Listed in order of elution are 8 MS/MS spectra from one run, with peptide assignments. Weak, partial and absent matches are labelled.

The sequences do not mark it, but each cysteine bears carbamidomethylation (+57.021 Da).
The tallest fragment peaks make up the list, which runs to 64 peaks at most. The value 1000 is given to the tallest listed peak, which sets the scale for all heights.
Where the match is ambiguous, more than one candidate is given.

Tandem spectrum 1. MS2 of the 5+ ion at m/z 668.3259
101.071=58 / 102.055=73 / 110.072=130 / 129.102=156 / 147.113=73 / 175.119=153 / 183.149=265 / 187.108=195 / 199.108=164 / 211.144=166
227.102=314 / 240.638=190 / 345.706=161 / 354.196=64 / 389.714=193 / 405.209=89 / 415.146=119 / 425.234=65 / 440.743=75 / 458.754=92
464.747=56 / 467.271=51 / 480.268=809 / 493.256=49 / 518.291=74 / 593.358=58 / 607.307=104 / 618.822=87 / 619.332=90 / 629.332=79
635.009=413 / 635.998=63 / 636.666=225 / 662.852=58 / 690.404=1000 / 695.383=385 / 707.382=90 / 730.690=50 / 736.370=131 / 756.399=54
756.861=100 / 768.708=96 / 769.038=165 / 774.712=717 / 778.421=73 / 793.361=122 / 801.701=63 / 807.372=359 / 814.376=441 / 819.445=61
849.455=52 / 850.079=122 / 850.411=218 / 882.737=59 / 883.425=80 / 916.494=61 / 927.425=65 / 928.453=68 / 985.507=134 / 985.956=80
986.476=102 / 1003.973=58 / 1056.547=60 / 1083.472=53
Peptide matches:
* RQLS[+79.9663]IDTRPFRPASEGNPSDDPEPLPAHR isolated at M+2 - 75%
* RQLS[+79.9663]IDTRPFRPASEGN[+0.9840]PSDDPEPLPAHR isolated at M+1 - 10%
Deamidation and a 13C precursor both add about 1 Da.
Identified fragments, taking the likeliest candidate:
| m/z | ion |
|---|---|
| 101.07 | imm. Q |
| 102.06 | imm. E |
| 110.07 | imm. H |
| 175.12 | y1 |
| 240.64 | y4++ |
| 345.71 | y6++ |
| 415.15 | int PSDD |
| 458.75 | y8++ |
| 467.27 | b4-H3PO4 |
| 480.27 | y4 |
| 593.36 | y5 |
| 690.40 | y6 |
| 695.38 | b6-H3PO4 |
| 730.69 | b19+++ |
| 793.36 | b6 |
| 807.37 | b21+++ |
| 819.45 | y7 |
| 882.74 | b23+++ |
| 916.49 | y8 |

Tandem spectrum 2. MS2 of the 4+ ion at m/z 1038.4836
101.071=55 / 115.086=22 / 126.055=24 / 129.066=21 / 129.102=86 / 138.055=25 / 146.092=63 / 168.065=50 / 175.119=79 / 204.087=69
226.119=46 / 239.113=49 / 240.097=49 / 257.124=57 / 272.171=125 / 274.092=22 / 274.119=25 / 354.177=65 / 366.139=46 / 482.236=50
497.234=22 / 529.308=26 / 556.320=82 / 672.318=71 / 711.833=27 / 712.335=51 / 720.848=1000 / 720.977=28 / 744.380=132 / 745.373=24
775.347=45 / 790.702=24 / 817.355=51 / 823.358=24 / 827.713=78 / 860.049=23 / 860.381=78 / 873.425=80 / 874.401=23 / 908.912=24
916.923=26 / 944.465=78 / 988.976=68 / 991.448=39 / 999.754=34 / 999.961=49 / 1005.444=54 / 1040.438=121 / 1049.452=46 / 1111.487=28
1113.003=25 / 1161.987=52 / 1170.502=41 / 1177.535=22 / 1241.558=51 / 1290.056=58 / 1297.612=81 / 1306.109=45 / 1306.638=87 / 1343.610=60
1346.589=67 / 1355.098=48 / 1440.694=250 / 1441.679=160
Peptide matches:
* QYEGPLHHYRPQQES[+79.9663]PSPQQQLPPSSQAEGMGQVPR isolated at M+2 - 70%
* QYEGPLHHYRPQQESPS[+79.9663]PQQQLPPSSQAEGMGQVPR isolated at M+2 - 15%
The doubt is over which residue is modified.
Identified fragments, taking the likeliest candidate:
| m/z | ion |
|---|---|
| 101.07 | a1 |
| 175.12 | y1 |
| 226.12 | int PQ |
| 257.12 | int QQ |
| 272.17 | y2 |
| 274.12 | b2-H2O |
| 354.18 | int PQQ |
| 482.24 | int PQQQ |
| 497.23 | int PPSSQ |
| 556.32 | y5 |
| 672.32 | y13++ |
| 711.83 | y14-H2O++ |
| 712.34 | y14-NH3++ |
| 720.85 | y14++ |
| 744.38 | y7 |
| 823.36 | b20+++ |
| 873.43 | y8 |
| 916.92 | b15-H3PO4++ |
| 944.47 | y9 |
| 1005.44 | b16-H2O++ |
| 1049.45 | b17-NH3++ |
| 1161.99 | b19-NH3++ |
| 1170.50 | b19++ |
| 1290.06 | b21-NH3++ |
| 1306.11 | b22-H3PO4++ |
| 1346.59 | b22-NH3++ |
| 1355.10 | b22++ |
| 1440.69 | y14 |

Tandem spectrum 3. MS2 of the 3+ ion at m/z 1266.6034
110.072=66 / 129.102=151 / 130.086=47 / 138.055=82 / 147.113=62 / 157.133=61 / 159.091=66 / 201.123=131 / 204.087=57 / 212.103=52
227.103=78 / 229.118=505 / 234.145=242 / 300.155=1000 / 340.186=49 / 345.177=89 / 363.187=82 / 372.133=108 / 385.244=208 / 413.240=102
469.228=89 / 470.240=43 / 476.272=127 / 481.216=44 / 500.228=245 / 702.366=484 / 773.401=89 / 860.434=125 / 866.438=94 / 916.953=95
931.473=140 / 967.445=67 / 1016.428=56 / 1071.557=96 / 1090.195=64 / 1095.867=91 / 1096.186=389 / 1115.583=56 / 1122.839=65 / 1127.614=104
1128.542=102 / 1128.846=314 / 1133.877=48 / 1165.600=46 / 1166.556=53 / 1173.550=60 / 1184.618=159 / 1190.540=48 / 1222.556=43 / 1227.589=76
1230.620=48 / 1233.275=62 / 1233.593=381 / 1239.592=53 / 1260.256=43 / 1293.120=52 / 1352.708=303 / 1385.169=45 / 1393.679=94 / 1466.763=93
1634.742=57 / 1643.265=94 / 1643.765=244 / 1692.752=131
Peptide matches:
* VEAIPNCKSEEETS[+79.9663]PLVTHQNPAGPVASAPELESK isolated at M+2 - 60%
* VEAIPNCKS[+79.9663]EEETSPLVTHQNPAGPVASAPELESK isolated at M+2 - 30%
* VEAIPNCKSEEET[+79.9663]SPLVTHQNPAGPVASAPELESK isolated at M+2 - 10%
The doubt is over which residue is modified.
Identified fragments, taking the likeliest candidate:
| m/z | ion |
|---|---|
| 110.07 | imm. H |
| 129.10 | y1-H2O |
| 130.09 | y1-NH3 |
| 147.11 | y1 |
| 201.12 | a2 |
| 212.10 | int PN |
| 227.10 | int PE |
| 229.12 | b2 |
| 234.15 | y2 |
| 300.16 | b3 |
| 340.19 | int PEL |
| 345.18 | y3-H2O |
| 363.19 | y3 |
| 372.13 | int PNC |
| 385.24 | a4 |
| 413.24 | b4 |
| 469.23 | int PELE |
| 476.27 | y4 |
| 481.22 | int THQN |
| 500.23 | int PNCK |
| 702.37 | y6 |
| 773.40 | y7 |
| 860.43 | y8 |
| 866.44 | y17++ |
| 916.95 | y18++ |
| 931.47 | y9 |
| 1071.56 | y21++ |
| 1128.54 | b10 |
| 1173.55 | b21-H3PO4++ |
| 1184.62 | y12 |
| 1222.56 | b21++ |
| 1233.28 | precursor-H3PO4+++ |
| 1260.26 | precursor-NH3+++ |
| 1352.71 | y14 |
| 1393.68 | y27-H3PO4++ |
| 1466.76 | y15 |
| 1634.74 | y30-H2O++ |
| 1643.77 | y30++ |

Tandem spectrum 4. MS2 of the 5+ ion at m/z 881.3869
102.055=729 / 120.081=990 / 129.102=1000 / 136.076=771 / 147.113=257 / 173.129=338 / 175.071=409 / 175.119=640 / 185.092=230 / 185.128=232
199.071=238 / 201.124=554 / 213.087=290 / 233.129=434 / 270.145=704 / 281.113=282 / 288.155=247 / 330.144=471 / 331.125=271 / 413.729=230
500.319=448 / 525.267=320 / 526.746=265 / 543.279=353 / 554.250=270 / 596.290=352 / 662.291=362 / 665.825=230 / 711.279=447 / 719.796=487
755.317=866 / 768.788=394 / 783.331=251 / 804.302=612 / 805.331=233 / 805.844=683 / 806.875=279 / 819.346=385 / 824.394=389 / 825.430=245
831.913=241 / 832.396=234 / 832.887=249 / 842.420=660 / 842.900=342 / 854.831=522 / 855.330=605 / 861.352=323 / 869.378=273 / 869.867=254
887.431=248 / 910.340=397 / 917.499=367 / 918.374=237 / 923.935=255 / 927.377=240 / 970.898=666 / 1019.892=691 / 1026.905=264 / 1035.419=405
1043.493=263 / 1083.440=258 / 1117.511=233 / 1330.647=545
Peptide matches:
* SSISSVLKDPDSNPYSLLDNTESDQTADTDASESHHS[+79.9663]TNR isolated at M+2 - 60%
* SSISSVLKDPDSNPYSLLDNTESDQTADTDASESHHST[+79.9663]NR isolated at M+2 - 15%
* SSISSVLKDPDSNPYSLLDNTESDQTADTDASES[+79.9663]HHSTNR isolated at M+2 - 5%
* something else - 20%
The doubt is over which residue is modified.
Identified fragments, taking the likeliest candidate:
| m/z | ion |
|---|---|
| 102.06 | imm. E |
| 136.08 | imm. Y |
| 173.13 | int SI-CO |
| 175.07 | b2 |
| 175.12 | y1 |
| 185.09 | int DP-CO |
| 201.12 | int SI |
| 213.09 | int DP |
| 270.15 | b3-H2O |
| 288.16 | b3 |
| 331.13 | int DNT |
| 543.28 | b6-H2O |
| 554.25 | y10-H3PO4++ |
| 596.29 | y5-H3PO4 |
| 662.29 | y12-H3PO4++ |
| 665.83 | b13++ |
| 711.28 | y12++ |
| 719.80 | y13-H3PO4++ |
| 755.32 | y14-H3PO4++ |
| 768.79 | y13++ |
| 804.30 | y14++ |
| 805.84 | y15-H3PO4++ |
| 854.83 | y15++ |
| 855.33 | y15++ isotope |
| 869.87 | y16-H3PO4++ |
| 887.43 | b17-NH3++ |
| 910.34 | y16-NH3++ |
| 917.50 | b9 |
| 927.38 | y17-H3PO4++ |
| 970.90 | y18-H3PO4++ |
| 1019.89 | y18++ |
| 1035.42 | y19-H3PO4++ |
| 1330.65 | b13 |

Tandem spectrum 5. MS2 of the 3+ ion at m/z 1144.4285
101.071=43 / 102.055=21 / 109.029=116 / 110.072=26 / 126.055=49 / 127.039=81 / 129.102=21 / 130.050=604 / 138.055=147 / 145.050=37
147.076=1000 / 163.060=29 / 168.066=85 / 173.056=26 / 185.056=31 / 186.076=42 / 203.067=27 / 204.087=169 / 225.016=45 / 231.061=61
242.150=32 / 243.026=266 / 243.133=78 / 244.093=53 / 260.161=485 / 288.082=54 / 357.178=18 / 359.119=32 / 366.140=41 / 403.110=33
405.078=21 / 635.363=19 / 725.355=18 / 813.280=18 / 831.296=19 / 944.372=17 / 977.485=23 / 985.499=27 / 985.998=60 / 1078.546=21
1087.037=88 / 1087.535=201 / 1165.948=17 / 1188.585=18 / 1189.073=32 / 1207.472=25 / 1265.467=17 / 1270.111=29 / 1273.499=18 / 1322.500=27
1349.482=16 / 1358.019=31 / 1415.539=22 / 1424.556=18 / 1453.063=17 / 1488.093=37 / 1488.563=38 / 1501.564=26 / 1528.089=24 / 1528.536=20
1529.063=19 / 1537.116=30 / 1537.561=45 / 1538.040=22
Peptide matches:
* DDGDEEGLLT[+79.9663]HSEEELEHSQDT[+79.9663]DADDGALQ isolated at M+1 - 35%
* DDGDEEGLLTHS[+79.9663]EEELEHSQDT[+79.9663]DADDGALQ isolated at M+1 - 30%
* DDGDEEGLLTHSEEELEHS[+79.9663]QDT[+79.9663]DADDGALQ isolated at M+1 - 10%
* DDGDEEGLLT[+79.9663]HSEEELEHS[+79.9663]QDTDADDGALQ isolated at M+1 - 10%
* something else - 15%
The doubt is over which residue is modified.
Identified fragments, taking the likeliest candidate:
| m/z | ion |
|---|---|
| 101.07 | imm. Q |
| 102.06 | imm. E |
| 110.07 | imm. H |
| 130.05 | y1-NH3 |
| 147.08 | y1 |
| 173.06 | int DG |
| 203.07 | a2 |
| 231.06 | b2 |
| 242.15 | y2-H2O |
| 243.13 | y2-NH3 |
| 244.09 | int QD |
| 260.16 | y2 |
| 288.08 | b3 |
| 357.18 | int DGAL |
| 359.12 | int ADDG |
| 403.11 | b4 |
| 831.30 | b8 |
| 1165.95 | b20++ |
| 1322.50 | b23-H3PO4++ |
| 1349.48 | b12 |
| 1358.02 | b24-H3PO4++ |
| 1415.54 | b25-H3PO4++ |

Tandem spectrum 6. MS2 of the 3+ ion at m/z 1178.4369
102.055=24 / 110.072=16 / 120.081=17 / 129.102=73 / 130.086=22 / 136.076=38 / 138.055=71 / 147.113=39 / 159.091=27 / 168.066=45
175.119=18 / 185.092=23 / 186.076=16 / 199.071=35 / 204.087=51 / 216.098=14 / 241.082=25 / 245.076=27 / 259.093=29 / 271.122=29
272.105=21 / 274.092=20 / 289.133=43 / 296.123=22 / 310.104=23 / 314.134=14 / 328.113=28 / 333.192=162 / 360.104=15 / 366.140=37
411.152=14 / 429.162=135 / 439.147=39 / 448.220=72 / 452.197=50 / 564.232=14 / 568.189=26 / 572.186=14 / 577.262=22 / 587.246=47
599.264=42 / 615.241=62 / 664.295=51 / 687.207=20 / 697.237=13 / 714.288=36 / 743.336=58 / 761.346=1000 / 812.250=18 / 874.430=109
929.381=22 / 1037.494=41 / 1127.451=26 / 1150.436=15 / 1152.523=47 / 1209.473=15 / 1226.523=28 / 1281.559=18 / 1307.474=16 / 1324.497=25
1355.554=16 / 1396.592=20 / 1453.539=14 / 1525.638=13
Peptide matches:
* CKYFDTNS[+79.9663]EVEEES[+79.9663]EEDEDYIPSEDWK isolated at M+1 - 95%
Elemental formula: C144H204N32O66P2S
Explained intensity: 82%
Bonds covered: 19 of 26
Identified fragments:
| m/z | ion |
|---|---|
| 102.06 | imm. E |
| 120.08 | imm. F |
| 129.10 | y1-H2O |
| 130.09 | y1-NH3 |
| 136.08 | imm. Y |
| 147.11 | y1 |
| 159.09 | imm. W |
| 185.09 | int PS |
| 216.10 | y3-NH3++ |
| 241.08 | int EE-H2O |
| 245.08 | int ED |
| 259.09 | int EE |
| 271.12 | b2-H2O |
| 272.11 | b2-NH3 |
| 289.13 | b2 |
| 296.12 | int PSE-H2O |
| 314.13 | int PSE |
| 333.19 | y2 |
| 360.10 | int DED |
| 429.16 | int PSED |
| 448.22 | y3 |
| 452.20 | b3 |
| 564.23 | b9-H3PO4++ |
| 577.26 | y4 |
| 599.26 | b4 |
| 615.24 | int PSEDW |
| 664.30 | y5 |
| 714.29 | b5 |
| 743.34 | y6-H2O |
| 761.35 | y6 |
| 874.43 | y7 |
| 929.38 | b7 |
| 1037.49 | y8 |
| 1127.45 | b9-H3PO4 |
| 1152.52 | y9 |
| 1226.52 | b10-H3PO4 |
| 1281.56 | y10 |
| 1307.47 | b10-NH3 |
| 1324.50 | b10 |
| 1355.55 | b11-H3PO4 |
| 1396.59 | y11 |
| 1453.54 | b11 |
| 1525.64 | y12 |

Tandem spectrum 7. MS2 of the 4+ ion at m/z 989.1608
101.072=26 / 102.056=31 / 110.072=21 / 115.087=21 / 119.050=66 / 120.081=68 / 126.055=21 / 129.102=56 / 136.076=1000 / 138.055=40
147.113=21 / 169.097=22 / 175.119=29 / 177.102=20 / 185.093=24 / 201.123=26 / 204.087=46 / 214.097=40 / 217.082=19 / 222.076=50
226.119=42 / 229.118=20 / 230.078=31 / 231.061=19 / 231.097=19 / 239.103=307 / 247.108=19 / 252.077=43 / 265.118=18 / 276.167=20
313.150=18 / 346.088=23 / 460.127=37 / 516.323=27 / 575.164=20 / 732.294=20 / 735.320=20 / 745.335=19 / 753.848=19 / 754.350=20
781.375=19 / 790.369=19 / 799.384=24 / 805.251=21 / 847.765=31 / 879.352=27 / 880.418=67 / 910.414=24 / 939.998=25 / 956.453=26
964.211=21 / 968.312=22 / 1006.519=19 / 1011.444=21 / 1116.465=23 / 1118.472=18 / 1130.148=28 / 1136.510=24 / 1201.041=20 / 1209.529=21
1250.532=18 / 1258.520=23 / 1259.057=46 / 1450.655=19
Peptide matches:
* GFGS[+79.9663]FRFPSGNQGGAGPSQGSGGGTGGSVYTEDNDDDLYG isolated at M+2 - 45%
* GFGSFRFPS[+79.9663]GNQGGAGPSQGSGGGTGGSVYTEDNDDDLYG isolated at M+2 - 5%
* something else - 50%
The doubt is over which residue is modified.
Identified fragments, taking the likeliest candidate:
| m/z | ion |
|---|---|
| 101.07 | imm. Q |
| 102.06 | imm. E |
| 120.08 | imm. F |
| 136.08 | imm. Y |
| 177.10 | a2 |
| 185.09 | int PS |
| 201.12 | int DL-CO |
| 226.12 | int AGP |
| 229.12 | int DL |
| 230.08 | int DN |
| 231.06 | int DD |
| 231.10 | int TE |
| 239.10 | y2 |
| 247.11 | int YT-H2O |
| 265.12 | int YT |
| 313.15 | int PSQ |
| 346.09 | int DDD |
| 732.29 | b6 |
| 753.85 | b16-H3PO4++ |
| 754.35 | b16-H3PO4++ isotope |
| 781.38 | b7-H3PO4 |
| 879.35 | b7 |
| 1116.47 | b24++ |
| 1136.51 | b11-H3PO4 |
| 1258.52 | b28-H2O++ |

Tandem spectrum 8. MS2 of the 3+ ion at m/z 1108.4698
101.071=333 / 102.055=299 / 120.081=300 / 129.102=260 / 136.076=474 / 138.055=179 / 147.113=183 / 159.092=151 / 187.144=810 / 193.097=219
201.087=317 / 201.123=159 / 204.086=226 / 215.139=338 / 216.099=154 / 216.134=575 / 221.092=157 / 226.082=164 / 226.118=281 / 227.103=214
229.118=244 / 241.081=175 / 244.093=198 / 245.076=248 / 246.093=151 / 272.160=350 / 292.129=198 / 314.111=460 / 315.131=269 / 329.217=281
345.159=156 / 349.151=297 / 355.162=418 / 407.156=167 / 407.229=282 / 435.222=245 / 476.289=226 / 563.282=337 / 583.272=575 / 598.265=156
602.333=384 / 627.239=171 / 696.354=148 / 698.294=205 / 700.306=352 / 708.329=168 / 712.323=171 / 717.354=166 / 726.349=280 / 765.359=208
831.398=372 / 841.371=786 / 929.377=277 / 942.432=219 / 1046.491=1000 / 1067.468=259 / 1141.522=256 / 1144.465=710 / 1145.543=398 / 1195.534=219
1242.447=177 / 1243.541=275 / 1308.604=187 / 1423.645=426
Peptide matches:
* TLGYQYDPEQLDLAENMVSQNDGS[+79.9663]FIS[+79.9663]K isolated at M+1 - 95%
* TLGYQYDPEQLDLAEN[+0.9840]MVSQNDGS[+79.9663]FIS[+79.9663]K - 5%
Deamidation and a 13C precursor both add about 1 Da.
Elemental formula: C137H210N34O56P2S
Explained intensity: 73%
Bonds covered: 13 of 27
Identified fragments, taking the likeliest candidate:
| m/z | ion |
|---|---|
| 101.07 | imm. Q |
| 102.06 | imm. E |
| 120.08 | imm. F |
| 129.10 | y1-H2O |
| 136.08 | imm. Y |
| 147.11 | y1 |
| 187.14 | a2 |
| 193.10 | int GY-CO |
| 201.09 | int AE |
| 201.12 | int LD-CO |
| 215.14 | b2 |
| 216.10 | int SQ |
| 216.13 | y2-H3PO4 |
| 221.09 | int GY |
| 226.08 | int EN-H2O |
| 227.10 | int PE |
| 229.12 | int LD |
| 244.09 | int EN |
| 272.16 | b3 |
| 292.13 | int YQ |
| 314.11 | y2 |
| 315.13 | int AEN |
| 329.22 | y3-H3PO4 |
| 345.16 | int NMV |
| 349.15 | int GYQ |
| 355.16 | int PEQ |
| 407.16 | int QYD |
| 407.23 | a4 |
| 435.22 | b4 |
| 476.29 | y4-H3PO4 |
| 563.28 | b5 |
| 583.27 | int PEQLD |
| 696.35 | int PEQLDL |
| 700.31 | y6-H3PO4 |
| 708.33 | b6-H2O |
| 726.35 | b6 |
| 841.37 | b7 |
| 929.38 | y8-H3PO4 |
| 1067.47 | b9 |
| 1144.47 | y10-H3PO4 |
| 1195.53 | b10 |
| 1242.45 | y10 |
| 1243.54 | y11-H3PO4 |
| 1308.60 | b11 |
| 1423.65 | b12 |

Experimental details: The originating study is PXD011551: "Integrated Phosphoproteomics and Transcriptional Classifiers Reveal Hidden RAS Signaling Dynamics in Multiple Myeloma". Taxon: Homo sapiens. Recorded for this sample: health: multiple myeloma; strain: MM.1S; extract: phosphopeptide enrichment (Fe3+-IMAC). Digestion protease: trypsin. The mass spectrometer used was Q Exactive Plus, with HCD as the fragmentation method.